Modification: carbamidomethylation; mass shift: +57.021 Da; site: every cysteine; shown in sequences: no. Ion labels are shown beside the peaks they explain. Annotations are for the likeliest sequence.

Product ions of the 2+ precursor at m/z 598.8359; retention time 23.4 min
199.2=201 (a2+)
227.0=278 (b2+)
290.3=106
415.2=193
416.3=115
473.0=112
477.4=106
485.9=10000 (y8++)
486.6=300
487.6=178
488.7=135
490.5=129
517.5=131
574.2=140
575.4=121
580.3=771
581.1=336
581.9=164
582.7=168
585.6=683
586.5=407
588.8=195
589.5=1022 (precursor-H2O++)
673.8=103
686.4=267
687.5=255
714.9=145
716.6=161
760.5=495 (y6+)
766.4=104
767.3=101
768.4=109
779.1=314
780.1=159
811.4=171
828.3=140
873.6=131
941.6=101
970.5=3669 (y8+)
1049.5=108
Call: IIPINENLDR
Probability: 95%
Alternative assignments: none in contention
PTMs: none; Chemical formula: C52H89N15O17; Monoisotopic mass: 1195.6561 Da; Precursor mass error: +1.0 ppm

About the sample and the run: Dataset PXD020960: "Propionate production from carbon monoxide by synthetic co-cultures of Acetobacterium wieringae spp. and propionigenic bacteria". The study's record names Acetobacterium wieringae and Anaerotignum neopropionicum DSM 3847. Sample conditions: strain: Acetobacterium wieringae strain JM + Anaerotignum neopropionicum DSM 3847; material: cell pellet; treatment: carbon monoxide with 20 mM acetate; medium: basal medium with 1 mM formate, 0.1 g/L yeast extract, 20 mM acetate, CO/N2/CO2 (50:30:20) headspace; time: day 4; extract: SDS lysate, in-gel trypsin digest; fraction: gel slice 2. Digestion enzyme: trypsin. The fragmentation method was CID, and the measurements were made on LTQ Orbitrap. Fragment m/z values are accurate only to about 0.5.